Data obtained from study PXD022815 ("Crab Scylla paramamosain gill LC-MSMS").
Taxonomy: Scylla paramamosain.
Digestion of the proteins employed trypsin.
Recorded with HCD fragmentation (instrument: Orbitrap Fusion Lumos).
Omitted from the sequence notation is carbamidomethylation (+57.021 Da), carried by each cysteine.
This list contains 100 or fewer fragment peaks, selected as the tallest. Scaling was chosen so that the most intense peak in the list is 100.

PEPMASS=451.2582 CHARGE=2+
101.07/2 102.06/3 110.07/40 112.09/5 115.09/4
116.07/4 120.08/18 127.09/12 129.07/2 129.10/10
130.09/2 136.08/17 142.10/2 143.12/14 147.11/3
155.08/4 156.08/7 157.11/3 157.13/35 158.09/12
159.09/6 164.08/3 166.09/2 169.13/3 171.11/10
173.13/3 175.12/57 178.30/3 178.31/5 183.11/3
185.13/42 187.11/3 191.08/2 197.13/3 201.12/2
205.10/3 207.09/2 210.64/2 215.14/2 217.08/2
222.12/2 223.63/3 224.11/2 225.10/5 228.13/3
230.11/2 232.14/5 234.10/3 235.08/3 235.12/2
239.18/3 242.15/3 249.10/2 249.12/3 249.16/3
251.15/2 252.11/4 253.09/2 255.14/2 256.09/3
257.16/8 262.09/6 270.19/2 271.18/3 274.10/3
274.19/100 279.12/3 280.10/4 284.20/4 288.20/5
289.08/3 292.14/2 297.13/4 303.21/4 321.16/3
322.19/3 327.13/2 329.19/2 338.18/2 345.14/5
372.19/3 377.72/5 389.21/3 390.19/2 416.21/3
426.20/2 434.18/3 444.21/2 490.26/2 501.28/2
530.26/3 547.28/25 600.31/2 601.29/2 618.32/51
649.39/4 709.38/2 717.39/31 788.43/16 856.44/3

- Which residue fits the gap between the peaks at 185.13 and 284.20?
  The gap comes to 99.07. The residue that fits is valine (V), residue mass 99.07.

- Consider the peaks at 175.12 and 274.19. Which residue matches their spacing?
  The residue mass of valine (V) is 99.07, which matches the gap of 99.07.

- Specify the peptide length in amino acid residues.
  9 residues in total.

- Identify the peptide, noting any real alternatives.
  LAVAGTDVR 99%

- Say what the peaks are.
  101.07: internal-AG-CO
112.09: immonium R-NH3
129.07: internal-AG
143.12: internal-AV-CO
157.11: y1-H2O
157.13: a2
158.09: y1-NH3
171.11: internal-AV
175.12: y1
185.13: b2
217.08: internal-TD
228.13: internal-VAG
230.11: internal-AGT
242.15: internal-AVA
256.09: internal-GTD-H2O
257.16: y2-NH3
274.10: internal-GTD
274.19: y2
284.20: b3
345.14: internal-AGTD
372.19: y3-NH3
389.21: y3
490.26: y4
530.26: y5-NH3
547.28: y5
600.31: y6-H2O
601.29: y6-NH3
618.32: y6
717.39: y7
788.43: y8

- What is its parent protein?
  Pre-mRNA-processing factor 19 (O3P69_018609, A0AAW0T327), residues 451 to 459.

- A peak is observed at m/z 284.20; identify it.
  The ion observed at m/z 284.20 is b3. It represents the first 3 residues (LAV), charge 1+.

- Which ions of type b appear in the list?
  b2 and b3.

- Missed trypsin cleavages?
  No missed cleavages.